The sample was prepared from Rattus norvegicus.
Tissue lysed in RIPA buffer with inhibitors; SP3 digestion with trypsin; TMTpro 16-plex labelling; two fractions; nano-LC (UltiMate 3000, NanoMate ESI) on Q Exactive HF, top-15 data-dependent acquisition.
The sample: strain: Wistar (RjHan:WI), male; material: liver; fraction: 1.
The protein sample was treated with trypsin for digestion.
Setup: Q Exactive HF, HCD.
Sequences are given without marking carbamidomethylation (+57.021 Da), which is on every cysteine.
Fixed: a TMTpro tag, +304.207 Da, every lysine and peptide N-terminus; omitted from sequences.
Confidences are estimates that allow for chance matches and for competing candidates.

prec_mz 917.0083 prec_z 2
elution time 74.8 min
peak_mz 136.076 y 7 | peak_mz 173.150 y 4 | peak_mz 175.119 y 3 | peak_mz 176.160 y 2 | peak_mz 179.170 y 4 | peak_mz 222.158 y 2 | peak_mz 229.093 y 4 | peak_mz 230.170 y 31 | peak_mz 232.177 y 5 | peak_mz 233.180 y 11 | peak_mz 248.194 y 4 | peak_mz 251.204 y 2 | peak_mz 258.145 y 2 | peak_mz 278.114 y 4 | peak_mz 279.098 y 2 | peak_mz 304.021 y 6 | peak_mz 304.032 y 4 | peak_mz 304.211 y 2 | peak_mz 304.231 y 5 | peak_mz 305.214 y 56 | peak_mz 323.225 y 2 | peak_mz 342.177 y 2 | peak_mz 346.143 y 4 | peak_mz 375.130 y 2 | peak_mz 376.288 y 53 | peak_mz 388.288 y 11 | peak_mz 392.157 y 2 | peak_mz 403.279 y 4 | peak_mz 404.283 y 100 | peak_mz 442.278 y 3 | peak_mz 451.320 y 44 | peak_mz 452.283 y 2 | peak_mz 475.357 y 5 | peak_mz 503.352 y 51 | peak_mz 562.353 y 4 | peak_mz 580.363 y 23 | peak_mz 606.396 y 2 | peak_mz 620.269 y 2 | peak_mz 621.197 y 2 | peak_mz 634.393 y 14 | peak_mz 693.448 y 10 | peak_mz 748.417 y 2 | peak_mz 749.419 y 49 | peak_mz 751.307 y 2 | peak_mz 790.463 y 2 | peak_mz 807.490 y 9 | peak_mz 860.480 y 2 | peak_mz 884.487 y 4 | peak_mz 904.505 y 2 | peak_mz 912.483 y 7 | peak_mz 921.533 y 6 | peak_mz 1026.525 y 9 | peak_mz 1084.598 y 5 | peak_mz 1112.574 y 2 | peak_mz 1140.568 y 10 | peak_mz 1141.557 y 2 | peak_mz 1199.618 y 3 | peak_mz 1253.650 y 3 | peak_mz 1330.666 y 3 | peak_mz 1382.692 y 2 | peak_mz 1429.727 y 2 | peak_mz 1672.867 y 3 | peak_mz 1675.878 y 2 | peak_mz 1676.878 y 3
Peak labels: y1 +K = 451.320; y2 +E = 580.363; y3 +L = 693.448; y4 +N = 807.490; y5 +N = 921.533; y6 +Y = 1084.598; y7 +D = 1199.618; y8 +M = 1330.666; y9 +V = 1429.727; b1 +V = 404.283; b2 +V = 503.352; b3 +M = 634.393; b4 +D = 749.419; b5 +Y = 912.483; b6 +N = 1026.525; b7 +N = 1140.568; b8 +L = 1253.650; b9 +E = 1382.692; y2-H2O = 562.353; y4-NH3 = 790.463; y5-NH3 = 904.505; a1 = 376.288; a2 = 475.357; a3 = 606.396; a5 = 884.487; a7 = 1112.574; int(NN) = 229.093; int(YN) = 278.114; int(DY) = 279.098; int(NNL) = 342.177; int(VMD) = 346.143; int(YNN) = 392.157; imm(Y) = 136.076; intact tag = 305.214
Interpretation: VVMDYNNLEK 0.99
Mods: only the fixed ones
Formula: C69[13C]14H135N15[15N]4O24S
Intensity explained: 79%
Bond coverage: 9 of 9
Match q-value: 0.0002
Source protein: Purine nucleoside phosphorylase (Pnp, P85973)
Species: Rattus norvegicus